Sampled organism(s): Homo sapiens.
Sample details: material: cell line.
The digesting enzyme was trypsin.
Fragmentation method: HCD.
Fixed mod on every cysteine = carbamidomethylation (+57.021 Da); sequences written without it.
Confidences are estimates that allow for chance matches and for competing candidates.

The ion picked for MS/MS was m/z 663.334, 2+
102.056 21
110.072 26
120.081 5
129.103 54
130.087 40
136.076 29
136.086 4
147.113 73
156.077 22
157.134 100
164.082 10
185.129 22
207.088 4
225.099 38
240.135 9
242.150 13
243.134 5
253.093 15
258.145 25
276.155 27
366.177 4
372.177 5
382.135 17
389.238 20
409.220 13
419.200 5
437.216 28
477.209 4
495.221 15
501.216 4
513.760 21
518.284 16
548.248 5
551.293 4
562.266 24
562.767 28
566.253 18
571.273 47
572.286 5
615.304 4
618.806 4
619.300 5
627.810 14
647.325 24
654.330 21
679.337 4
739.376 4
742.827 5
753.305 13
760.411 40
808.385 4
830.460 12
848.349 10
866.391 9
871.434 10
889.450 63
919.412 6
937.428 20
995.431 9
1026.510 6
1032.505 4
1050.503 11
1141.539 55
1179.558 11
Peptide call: ALN(+0.98)HEIEELEK
Match probability: 99%
Intensity explained: 85% | Bond coverage: 10 of 10 | Taxon: Homo sapiens | Neutral mass: 1324.653 Da | Order taken from the database: none
Annotation:
102.056 21 imm(E)
110.072 26 imm(H)
120.081 5 ?
129.103 54 y1-H2O
130.087 40 y1-NH3
136.076 29 ?
136.086 4 ?
147.113 73 y1
156.077 22 ?
157.134 100 a2
164.082 10 ?
185.129 22 b2
207.088 4 ?
225.099 38 int. N(+0.98)H-CO
240.135 9 ?
242.150 13 ?
243.134 5 int. EI
253.093 15 int. N(+0.98)H
258.145 25 y2-H2O
276.155 27 y2
366.177 4 int. LN(+0.98)H
372.177 5 int. EIE
382.135 17 int. N(+0.98)HE
389.238 20 y3
409.220 13 a4
419.200 5 b4-H2O
437.216 28 b4
477.209 4 ?
495.221 15 int. LN(+0.98)HE
501.216 4 int. EIEE
513.760 21 y8++
518.284 16 y4
548.248 5 b5-H2O
551.293 4 ?
562.266 24 y9-H2O++
562.767 28 y9-NH3++
566.253 18 b5
571.273 47 y9++
572.286 5 ?
615.304 4 ?
618.806 4 y10-H2O++
619.300 5 y10-NH3++
627.810 14 y10++
647.325 24 y5
654.330 21 prec-H2O++
679.337 4 b6
739.376 4 ?
742.827 5 ?
753.305 13 ?
760.411 40 y6
808.385 4 b7
830.460 12 ?
848.349 10 ?
866.391 9 ?
871.434 10 y7-H2O
889.450 63 y7
919.412 6 b8-H2O
937.428 20 b8
995.431 9 ?
1026.510 6 y8
1032.505 4 b9-H2O
1050.503 11 b9
1141.539 55 y9
1179.558 11 b10